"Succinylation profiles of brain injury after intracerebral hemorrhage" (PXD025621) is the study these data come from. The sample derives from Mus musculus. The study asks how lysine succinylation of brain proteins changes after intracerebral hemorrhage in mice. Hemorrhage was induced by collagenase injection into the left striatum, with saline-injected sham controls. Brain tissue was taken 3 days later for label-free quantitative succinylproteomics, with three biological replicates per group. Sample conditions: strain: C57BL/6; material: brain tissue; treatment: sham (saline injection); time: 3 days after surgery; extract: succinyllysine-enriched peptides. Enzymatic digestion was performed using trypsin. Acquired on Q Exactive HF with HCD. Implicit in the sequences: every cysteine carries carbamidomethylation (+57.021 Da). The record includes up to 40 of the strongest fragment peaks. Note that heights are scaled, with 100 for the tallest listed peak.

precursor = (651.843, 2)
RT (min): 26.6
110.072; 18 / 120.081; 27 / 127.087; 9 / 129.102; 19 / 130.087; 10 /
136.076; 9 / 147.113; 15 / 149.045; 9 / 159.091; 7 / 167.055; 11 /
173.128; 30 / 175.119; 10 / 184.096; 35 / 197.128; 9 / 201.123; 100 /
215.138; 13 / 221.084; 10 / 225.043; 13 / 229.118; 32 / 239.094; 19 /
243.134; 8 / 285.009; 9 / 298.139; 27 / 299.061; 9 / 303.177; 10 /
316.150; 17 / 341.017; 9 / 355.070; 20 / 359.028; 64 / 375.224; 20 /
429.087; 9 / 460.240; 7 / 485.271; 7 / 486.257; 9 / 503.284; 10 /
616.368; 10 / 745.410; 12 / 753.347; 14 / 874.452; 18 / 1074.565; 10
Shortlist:
1. DLSLEEIQK(+100.02)K (high, 99%)
Modified residues: succinylation on K9; Monoisotopic mass: 1301.6715 Da; Cleavages seen: 8 of 9; Observed mass: 1301.671 Da
Fragment matches: 147.113: y1 +K, 375.224: y2 +K(+100.02), 503.284: y3 +Q, 616.368: y4 +I, 745.410: y5 +E, 874.452: y6 +E, 1074.565: y8 +SL, 229.118: b2 +DL, 316.150: b3 +S, 129.102: y1-H2O, 130.087: y1-NH3, 486.257: y3-NH3, 485.271: y7-H2O^2, 298.139: b3-H2O, 201.123: a2, 215.138: internal LE-CO, 243.134: internal LE